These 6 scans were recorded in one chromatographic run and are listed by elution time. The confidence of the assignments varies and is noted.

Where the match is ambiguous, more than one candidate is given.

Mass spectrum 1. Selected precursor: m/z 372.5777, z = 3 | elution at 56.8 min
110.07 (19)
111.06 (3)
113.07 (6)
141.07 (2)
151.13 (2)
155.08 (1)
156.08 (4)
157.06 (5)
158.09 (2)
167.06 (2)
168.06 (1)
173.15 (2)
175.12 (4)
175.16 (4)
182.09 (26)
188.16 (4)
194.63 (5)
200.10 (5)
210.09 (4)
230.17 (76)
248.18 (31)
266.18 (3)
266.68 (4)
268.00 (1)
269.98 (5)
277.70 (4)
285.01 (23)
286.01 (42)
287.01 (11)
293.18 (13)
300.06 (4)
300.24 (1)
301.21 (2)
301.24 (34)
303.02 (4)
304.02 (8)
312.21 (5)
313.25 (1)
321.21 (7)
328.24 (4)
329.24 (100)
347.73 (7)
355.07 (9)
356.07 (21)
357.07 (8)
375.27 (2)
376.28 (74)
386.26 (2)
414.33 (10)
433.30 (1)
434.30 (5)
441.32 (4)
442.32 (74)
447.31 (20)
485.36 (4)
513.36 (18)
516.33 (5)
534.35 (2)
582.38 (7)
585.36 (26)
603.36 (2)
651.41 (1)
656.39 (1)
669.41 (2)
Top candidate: [+229.1629]-VLAS[-18.0106]SAK[+229.1629], more likely than not, 75% or [+229.1629]-VLASS[-18.0106]AK[+229.1629], less likely, 10%
The peaks do not settle the modification site.
Protein match: Albumin (ALB, P49064)
Ion assignments, assuming the first: 376.28 -> y1, 447.31 -> y2, 534.35 -> y3, 603.36 -> y4, 329.24 -> b1, 442.32 -> b2, 513.36 -> b3, 582.38 -> b4, 669.41 -> b5, 516.33 -> y3-18, 585.36 -> y4-18, 293.18 -> y4-18^2+, 656.39 -> y5-18, 301.24 -> a1, 414.33 -> a2, 485.36 -> a3, 113.07 -> internal AS[-18.0106]-28, 141.07 -> internal AS[-18.0106], 157.06 -> internal S[-18.0106]S, 230.17 -> intact tag

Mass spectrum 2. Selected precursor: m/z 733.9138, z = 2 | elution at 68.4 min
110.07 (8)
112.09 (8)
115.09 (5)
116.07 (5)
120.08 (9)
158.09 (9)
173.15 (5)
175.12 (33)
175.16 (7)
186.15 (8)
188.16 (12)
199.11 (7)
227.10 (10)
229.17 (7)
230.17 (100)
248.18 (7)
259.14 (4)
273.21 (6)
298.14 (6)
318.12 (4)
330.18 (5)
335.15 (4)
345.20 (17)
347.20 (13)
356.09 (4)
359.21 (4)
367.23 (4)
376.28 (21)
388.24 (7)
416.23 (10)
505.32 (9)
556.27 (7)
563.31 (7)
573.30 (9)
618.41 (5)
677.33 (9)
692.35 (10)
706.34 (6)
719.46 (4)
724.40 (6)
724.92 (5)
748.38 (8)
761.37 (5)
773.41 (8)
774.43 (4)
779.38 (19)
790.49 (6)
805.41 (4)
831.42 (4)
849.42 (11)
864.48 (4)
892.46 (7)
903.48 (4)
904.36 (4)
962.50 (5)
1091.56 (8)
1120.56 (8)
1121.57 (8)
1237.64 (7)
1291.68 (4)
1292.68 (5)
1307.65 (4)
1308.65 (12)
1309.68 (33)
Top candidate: not identified

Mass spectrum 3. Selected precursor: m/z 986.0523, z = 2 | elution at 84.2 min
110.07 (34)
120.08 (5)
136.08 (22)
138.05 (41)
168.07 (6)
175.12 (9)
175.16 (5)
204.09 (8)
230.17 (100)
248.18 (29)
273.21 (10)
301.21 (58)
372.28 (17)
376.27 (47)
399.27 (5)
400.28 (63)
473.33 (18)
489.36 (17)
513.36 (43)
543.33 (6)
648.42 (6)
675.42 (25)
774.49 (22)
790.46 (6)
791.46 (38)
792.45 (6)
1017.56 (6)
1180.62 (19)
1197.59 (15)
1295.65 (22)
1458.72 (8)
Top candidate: [+229.1629]-AVLYN[+0.9840]YQDVGELK[+229.1629], almost certain, 98%
PTMs: a TMT 6/10/11-plex tag on the N-terminus, deamidation on N5 and a TMT 6/10/11-plex tag on K13
Elemental formula: C85[13C]8H145N17[15N]2O27
Protein match: Complement C3 (C3, A0ABI8ASK7)
Ion assignments: 376.27 -> y1, 489.36 -> y2, 675.42 -> y4, 774.49 -> y5, 1017.56 -> y7, 1180.62 -> y8, 1295.65 -> y9, 1458.72 -> y10, 301.21 -> b1, 400.28 -> b2, 513.36 -> b3, 791.46 -> b5, 1197.59 -> b8, 273.21 -> a1, 372.28 -> a2, 136.08 -> imm(Y), 230.17 -> intact tag

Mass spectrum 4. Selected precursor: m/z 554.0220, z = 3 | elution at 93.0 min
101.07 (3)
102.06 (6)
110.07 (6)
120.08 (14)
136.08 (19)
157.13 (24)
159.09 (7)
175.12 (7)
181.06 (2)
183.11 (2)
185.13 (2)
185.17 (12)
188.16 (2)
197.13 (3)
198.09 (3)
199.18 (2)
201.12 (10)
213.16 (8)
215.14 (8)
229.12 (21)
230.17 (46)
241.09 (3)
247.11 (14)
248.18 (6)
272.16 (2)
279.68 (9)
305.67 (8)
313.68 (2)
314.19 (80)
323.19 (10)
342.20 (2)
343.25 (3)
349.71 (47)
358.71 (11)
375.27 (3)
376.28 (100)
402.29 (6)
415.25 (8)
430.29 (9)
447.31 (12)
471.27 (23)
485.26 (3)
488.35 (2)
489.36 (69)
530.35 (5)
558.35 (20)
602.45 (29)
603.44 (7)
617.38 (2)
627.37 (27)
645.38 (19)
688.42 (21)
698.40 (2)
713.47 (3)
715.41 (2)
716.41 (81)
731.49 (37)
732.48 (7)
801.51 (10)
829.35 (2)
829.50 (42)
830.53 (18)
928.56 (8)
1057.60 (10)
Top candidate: [+229.1629]-LGRIC[+57.0215]LDILK[+229.1629] via the M+1 peak, highly likely, 95%
PTMs: a TMT 6/10/11-plex tag on the N-terminus, carbamidomethylation on C5 and a TMT 6/10/11-plex tag on K10
Elemental formula: C69[13C]8H137N17[15N]2O18S
Protein match: Ubiquitin conjugating enzyme E2 N (UBE2N, A0ABI7ZMK5)
Ion assignments: 376.28 -> y1, 489.36 -> y2, 602.45 -> y3, 343.25 -> b1, 829.50 -> b5, 415.25 -> b5^2+, 1057.60 -> b7, 342.20 -> internal LDI, 230.17 -> intact tag

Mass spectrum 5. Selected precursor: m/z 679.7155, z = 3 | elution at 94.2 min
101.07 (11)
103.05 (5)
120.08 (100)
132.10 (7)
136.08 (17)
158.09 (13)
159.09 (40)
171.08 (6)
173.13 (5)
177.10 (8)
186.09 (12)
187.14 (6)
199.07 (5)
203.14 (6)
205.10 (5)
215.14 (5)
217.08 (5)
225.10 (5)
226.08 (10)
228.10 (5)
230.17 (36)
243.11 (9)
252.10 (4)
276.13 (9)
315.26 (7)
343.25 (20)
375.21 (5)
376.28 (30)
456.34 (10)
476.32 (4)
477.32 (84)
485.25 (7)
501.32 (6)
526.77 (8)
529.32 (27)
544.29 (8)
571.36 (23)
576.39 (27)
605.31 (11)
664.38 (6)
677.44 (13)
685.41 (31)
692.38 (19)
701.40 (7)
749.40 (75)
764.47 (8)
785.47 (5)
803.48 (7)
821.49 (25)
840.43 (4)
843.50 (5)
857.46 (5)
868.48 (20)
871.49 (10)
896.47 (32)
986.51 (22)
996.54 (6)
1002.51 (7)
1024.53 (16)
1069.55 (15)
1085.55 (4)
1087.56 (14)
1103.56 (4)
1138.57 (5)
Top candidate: unidentified

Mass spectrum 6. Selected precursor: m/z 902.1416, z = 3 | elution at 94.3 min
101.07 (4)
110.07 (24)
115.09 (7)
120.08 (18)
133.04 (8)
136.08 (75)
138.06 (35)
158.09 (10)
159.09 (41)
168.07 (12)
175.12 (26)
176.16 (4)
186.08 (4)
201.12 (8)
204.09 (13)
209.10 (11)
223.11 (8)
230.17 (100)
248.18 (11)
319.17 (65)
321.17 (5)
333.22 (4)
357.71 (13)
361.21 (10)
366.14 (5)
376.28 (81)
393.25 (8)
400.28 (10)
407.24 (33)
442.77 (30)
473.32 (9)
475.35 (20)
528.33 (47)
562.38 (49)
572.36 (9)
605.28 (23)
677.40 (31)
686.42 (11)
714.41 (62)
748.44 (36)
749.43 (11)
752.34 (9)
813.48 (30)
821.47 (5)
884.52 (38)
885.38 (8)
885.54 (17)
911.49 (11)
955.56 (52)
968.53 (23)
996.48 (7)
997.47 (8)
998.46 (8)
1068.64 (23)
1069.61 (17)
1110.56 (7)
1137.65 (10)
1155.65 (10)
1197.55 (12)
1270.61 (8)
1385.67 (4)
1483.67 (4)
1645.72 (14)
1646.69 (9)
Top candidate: [+229.1629]-GLQWVSTISGRNTYYGDSVRGR via the M+3 peak, about even, 60%
Ion assignments: 175.12 -> y1, 400.28 -> b2, 528.33 -> b3, 714.41 -> b4, 813.48 -> b5, 158.09 -> y1-17, 686.42 -> a4, 101.07 -> imm(Q), 136.08 -> imm(Y), 159.09 -> imm(W), 230.17 -> intact tag

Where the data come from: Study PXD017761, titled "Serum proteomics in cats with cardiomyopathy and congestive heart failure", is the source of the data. Sample organism: Felis catus. Experimental condition: material: serum. Cleaved with trypsin. Instrument of acquisition: Q Exactive.